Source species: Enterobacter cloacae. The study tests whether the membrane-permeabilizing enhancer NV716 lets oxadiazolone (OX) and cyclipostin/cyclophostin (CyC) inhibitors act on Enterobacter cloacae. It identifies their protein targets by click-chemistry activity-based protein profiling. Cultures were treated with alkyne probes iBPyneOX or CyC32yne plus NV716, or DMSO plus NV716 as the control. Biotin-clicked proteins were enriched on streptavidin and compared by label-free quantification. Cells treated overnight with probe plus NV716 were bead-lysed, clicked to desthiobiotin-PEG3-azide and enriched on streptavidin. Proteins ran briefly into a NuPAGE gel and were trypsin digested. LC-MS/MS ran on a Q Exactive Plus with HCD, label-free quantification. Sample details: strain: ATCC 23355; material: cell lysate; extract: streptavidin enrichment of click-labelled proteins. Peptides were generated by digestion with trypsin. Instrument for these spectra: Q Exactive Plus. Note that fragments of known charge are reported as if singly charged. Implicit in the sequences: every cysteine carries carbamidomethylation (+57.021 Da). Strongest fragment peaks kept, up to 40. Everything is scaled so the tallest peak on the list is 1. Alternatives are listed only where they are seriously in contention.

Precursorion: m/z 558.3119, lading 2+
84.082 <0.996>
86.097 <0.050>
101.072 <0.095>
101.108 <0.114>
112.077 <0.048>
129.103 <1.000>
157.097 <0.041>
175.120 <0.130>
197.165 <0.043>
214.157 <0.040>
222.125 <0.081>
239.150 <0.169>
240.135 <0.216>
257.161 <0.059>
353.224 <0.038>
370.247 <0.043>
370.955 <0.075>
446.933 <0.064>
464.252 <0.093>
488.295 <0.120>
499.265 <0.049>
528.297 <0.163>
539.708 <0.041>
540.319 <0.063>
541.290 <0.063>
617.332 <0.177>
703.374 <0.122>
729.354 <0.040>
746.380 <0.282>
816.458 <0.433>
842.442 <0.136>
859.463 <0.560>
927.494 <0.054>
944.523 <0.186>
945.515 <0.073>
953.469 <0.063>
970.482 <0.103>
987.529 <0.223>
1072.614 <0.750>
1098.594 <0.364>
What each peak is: 84.082 (Imm-K-17) | 86.097 (Imm-L/I) | 101.072 (Imm-Q) | 101.108 (a1) | 175.120 (y1) | 239.150 (b2-18) | 240.135 (b2-17) | 257.161 (b2) | 353.224 (b3-17) | 370.247 (b3) | 488.295 (y4) | 617.332 (y5) | 729.354 (y6-17) | 746.380 (y6) | 842.442 (y7-17) | 859.463 (y7) | 970.482 (y8-17) | 987.529 (y8)
Best candidate: KQLEEAK(+43.01)AR
Assignment confidence: fairly confident
Modified residues: carbamylation on K7; Monoisotopic mass: 1114.6095 Da; Precursor error: -0.2 ppm; Bond coverage: 6 of 8; Protein: RNA chaperone ProQ (proQ, A0ABD0BR87)